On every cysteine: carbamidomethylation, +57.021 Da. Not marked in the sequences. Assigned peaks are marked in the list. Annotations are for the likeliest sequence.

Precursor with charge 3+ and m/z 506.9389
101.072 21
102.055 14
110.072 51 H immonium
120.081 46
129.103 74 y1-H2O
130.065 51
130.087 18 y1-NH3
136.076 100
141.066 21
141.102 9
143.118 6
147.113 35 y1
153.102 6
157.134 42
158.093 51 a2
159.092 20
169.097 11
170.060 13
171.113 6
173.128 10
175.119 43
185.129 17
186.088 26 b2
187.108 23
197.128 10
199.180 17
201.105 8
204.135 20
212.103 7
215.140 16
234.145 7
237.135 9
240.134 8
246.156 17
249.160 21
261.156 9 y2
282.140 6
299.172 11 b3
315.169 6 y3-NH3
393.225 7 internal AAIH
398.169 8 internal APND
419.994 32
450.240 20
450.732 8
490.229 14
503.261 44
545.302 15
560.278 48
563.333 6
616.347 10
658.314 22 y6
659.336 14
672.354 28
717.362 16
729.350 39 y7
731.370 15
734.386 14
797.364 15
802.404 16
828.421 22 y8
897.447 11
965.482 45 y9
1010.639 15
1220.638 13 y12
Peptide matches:
1. NALAAIHVAPNDANK - 99%
Modifications: none; Molecular formula: C65H107N21O21; Calculated mass: 1517.7950 Da; Intensity explained: 32%; Bonds covered: 8 of 14; Organism: Trypanosoma brucei; Neutral mass: 1517.795 Da; Stretches of unproven order: N1-A2, A4-I6, P10-A13

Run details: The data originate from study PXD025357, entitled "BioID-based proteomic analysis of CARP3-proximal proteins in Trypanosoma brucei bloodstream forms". The sample derives from Trypanosoma brucei. Conditions of this sample: material: cells; time: bloodstream form. The digest was prepared with trypsin. Analysis was carried out on Q Exactive. Fragments with a clear isotope pattern were recalculated as singly charged ions.